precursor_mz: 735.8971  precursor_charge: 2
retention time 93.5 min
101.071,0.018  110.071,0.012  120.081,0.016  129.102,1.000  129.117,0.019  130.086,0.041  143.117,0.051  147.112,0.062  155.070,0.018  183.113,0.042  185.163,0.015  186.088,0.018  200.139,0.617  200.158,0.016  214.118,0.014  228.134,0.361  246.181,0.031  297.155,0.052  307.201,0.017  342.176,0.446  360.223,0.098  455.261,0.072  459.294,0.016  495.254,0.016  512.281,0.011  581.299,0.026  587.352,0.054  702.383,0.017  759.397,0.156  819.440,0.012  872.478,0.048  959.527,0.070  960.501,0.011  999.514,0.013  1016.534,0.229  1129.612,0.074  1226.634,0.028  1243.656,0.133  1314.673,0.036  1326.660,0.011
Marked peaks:
y1 +K: 147.112
y2 +V: 246.181
y3 +N: 360.223
y4 +V: 459.294
y5 +Q: 587.352
y6 +D: 702.383
y7 +G: 759.397
y8 +L: 872.478
y10 +GS: 1016.534
y11 +L: 1129.612
y12 +N: 1243.656
b2 +[+57.0215]-VA: 228.134
b3 +N: 342.176
b4 +L: 455.261
b5 +G: 512.281
y1-NH3: 130.086
y10-NH3: 999.514
y12-NH3: 1226.634
b5-NH3: 495.254
b6-H2O: 581.299
a1: 129.102
a2: 200.139
int AN: 186.088
int VN: 214.118
imm(Q): 101.071
Candidate: [+57.0215]-VANLGSLGDQVNVK
Chance of being right: 65%
Other contenders: something else 35%
Neutral mass: 1469.780 Da

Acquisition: Cleaved with trypsin. The measurements used Q Exactive as the mass spectrometer and HCD for fragmentation.